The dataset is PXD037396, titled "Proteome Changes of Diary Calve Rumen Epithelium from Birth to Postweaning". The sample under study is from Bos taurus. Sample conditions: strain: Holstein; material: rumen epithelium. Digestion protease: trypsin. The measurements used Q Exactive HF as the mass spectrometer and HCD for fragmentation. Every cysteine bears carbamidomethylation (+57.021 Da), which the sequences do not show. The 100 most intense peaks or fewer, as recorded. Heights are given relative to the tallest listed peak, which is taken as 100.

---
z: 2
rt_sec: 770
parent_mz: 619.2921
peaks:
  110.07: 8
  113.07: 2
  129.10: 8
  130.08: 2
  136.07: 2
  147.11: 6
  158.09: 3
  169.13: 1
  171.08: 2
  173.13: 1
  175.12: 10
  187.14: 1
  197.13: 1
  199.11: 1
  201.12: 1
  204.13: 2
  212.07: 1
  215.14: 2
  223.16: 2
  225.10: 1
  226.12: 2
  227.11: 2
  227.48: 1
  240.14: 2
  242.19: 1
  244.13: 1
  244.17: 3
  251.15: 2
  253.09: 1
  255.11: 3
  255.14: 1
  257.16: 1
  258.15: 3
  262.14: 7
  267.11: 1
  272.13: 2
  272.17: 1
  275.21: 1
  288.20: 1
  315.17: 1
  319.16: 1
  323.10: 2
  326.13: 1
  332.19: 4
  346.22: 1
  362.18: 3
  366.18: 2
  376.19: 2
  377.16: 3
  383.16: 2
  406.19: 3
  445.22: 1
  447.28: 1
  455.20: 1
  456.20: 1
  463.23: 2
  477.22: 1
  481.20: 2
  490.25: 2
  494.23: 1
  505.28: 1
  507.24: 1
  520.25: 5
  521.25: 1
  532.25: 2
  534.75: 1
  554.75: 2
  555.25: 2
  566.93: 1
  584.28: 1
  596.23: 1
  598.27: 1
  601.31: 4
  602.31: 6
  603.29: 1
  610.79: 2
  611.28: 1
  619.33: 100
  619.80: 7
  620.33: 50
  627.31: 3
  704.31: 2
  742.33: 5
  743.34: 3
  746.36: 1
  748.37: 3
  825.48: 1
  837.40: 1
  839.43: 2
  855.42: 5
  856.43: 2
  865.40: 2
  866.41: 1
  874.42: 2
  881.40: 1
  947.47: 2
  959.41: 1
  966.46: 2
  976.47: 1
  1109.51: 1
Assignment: [+26.0157]-NNQIDHIDDK (fairly confident, 90%)
Precursor error: -3.1 ppm
Bonds covered: 8 of 9
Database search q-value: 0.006
Protein match: Lumican (LUM, Q05443)
Location: 79-88
Taxon: Bos taurus
Order taken from the database: N1-N2
Annotation:
110.07	imm. H
113.07	a1
129.10	y1-18
130.08	y1-17
147.11	y1
227.11	a2
255.11	b2
262.14	y2
366.18	int IDH
377.16	y3
383.16	b3
490.25	y4
494.23	int QIDH
610.79	parent-17^2
627.31	y5
742.33	y6
743.34	y6+i
837.40	y7-18
855.42	y7
856.43	y7+i
959.41	b8-17
966.46	y8-17
976.47	b8